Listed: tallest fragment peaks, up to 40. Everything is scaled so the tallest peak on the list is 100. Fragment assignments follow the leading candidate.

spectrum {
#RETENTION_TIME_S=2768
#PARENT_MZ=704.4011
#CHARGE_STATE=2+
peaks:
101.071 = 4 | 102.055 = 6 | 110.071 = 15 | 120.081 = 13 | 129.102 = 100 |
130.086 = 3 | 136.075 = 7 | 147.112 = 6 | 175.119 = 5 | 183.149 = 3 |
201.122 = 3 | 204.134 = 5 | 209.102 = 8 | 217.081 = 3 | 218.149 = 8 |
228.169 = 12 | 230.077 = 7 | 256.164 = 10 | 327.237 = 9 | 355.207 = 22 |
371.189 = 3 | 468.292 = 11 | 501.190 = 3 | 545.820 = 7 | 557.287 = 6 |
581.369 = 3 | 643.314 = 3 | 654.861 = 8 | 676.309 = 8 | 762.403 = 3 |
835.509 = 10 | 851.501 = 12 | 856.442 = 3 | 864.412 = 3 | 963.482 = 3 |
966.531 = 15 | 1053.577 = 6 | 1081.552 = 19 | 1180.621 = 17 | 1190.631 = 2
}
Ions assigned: 147.112 = y1 +K, 218.149 = y2 +A, 355.207 = y3 +H, 468.292 = y4 +I, 581.369 = y5 +I, 851.501 = y8 +GNV, 966.531 = y9 +N(deam), 1081.552 = y10 +D, 1180.621 = y11 +V, 654.861 = y12++ +K, 228.169 = b2 +VK, 327.237 = b3 +V, 557.287 = b5 +DN(deam), 1053.577 = b10, 1190.631 = b11 +H, 129.102 = y1-H2O, 130.086 = y1-NH3, 201.122 = y2-NH3, 209.102 = internal-HA, 110.071 = immonium H
Best match: VKVDN(deam)GNVIIHAK (prob. 0.99)
Modifications: deamidation on N5 | Molecular formula: C62H106N18O19 | Monoisotopic mass: 1406.7882 Da | Precursor error: -0.4 ppm | Matched intensity: 73% | Bond coverage: 10 of 12 | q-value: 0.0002 | Source protein: SHSP domain-containing protein (MEDL_36713, A0A8S3SYN5) | Location: 80-92 | Species: Mytilus edulis | Observed mass: 1406.788 Da | Order not fixed by the main ion series: G6-V8

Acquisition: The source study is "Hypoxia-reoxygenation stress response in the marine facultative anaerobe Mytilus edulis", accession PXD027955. Species of origin: Mytilus edulis. Recorded for this sample: material: digestive gland mitochondria; extract: phosphoprotein enrichment; treatment: hypoxia-reoxygenation (10 min anoxia, 15 min reoxygenation). Enzymatic digestion was performed using trypsin. The peptides were measured on Q Exactive.